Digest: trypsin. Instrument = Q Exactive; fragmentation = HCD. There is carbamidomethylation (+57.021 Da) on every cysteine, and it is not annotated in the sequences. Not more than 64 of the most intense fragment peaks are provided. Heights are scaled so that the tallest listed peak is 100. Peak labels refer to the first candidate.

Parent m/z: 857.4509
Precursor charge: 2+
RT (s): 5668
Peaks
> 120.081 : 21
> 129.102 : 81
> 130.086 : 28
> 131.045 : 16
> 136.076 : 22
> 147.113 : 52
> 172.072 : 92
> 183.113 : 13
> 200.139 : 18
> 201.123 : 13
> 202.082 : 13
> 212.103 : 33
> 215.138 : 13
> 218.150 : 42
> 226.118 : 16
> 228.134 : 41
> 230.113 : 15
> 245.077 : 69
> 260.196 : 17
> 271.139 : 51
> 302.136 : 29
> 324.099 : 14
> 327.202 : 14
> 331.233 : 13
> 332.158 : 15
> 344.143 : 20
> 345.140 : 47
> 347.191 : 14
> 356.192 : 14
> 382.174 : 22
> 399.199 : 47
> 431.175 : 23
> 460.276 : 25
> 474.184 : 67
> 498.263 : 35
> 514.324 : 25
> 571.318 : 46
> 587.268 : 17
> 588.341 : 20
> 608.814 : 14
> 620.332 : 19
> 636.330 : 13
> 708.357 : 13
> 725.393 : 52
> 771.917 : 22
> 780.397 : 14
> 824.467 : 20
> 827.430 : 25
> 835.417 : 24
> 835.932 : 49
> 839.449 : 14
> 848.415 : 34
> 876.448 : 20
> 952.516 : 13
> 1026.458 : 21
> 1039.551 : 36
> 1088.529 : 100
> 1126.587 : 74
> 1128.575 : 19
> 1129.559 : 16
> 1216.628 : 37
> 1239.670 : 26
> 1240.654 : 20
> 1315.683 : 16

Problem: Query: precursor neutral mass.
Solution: Computed: 1712.887 Da. Method: (m/z − 1.00728) × 2.

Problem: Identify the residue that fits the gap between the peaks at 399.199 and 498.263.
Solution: The peaks are 99.064 apart, matching valine (V) with residue mass 99.068.

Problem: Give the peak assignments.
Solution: y10 1088.529; b1 172.072; y1-18 129.102; y1 147.113; b2 271.139; b3 399.199; y11 1216.628; b4 498.263; y1-17 130.086; y14^2 771.917; b3-17 382.174; y8 876.448; y2 260.196; y12 1315.683; y11^2 608.814; VQV internal 327.202; y3 331.233

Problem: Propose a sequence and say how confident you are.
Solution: (+43.01)-QVQVKPDMGLEDALK (prob. 90%)

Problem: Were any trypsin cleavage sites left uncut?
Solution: No.

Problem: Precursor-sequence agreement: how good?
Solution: Theoretical m/z 857.4456; mass error +6.1 ppm.

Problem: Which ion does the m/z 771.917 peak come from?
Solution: The peak at m/z 771.917 comes from y14^2, that is, the last 14 residues (VQVKPDMGLEDALK), charge 2+.